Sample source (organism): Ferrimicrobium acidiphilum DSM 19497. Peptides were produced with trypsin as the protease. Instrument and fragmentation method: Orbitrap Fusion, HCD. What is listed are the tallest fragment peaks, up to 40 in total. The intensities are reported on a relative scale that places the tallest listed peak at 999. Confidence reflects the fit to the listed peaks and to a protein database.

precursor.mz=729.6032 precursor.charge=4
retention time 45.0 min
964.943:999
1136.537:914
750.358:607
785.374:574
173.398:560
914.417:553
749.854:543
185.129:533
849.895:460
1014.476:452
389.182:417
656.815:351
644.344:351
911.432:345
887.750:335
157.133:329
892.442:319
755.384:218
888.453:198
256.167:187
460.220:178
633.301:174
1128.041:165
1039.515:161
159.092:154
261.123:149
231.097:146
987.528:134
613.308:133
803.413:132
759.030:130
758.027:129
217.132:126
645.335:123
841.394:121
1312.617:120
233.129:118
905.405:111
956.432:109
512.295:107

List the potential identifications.
ALAPYQPFVTEEAWSWFHQDSIHR
Estimated confidence: 0.99
Other candidates: none in contention

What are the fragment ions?
964.943 y15^2, 1136.537 y18^2, 750.358 y11^2 M+1, 785.374 y12^2, 914.417 y14^2, 749.854 y11^2, 185.129 b2, 849.895 y13^2, 1014.476 y16^2, 389.182 int PYQ, 656.815 y10^2, 644.344 b6, 157.133 a2, 892.442 y7, 755.384 y6, 256.167 b3, 460.220 int APYQ, 633.301 int PYQPF, 1039.515 y8, 159.092 immonium W, 261.123 int PY, 231.097 int TE, 987.528 b9, 758.027 y18^3, 1312.617 y10, 233.129 int PY-CO, 905.405 y14-H2O^2, 956.432 y15-NH3^2, 512.295 y4

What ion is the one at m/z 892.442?
For m/z 892.442, the assignment is y7: the last 7 residues (HQDSIHR), charge 1+.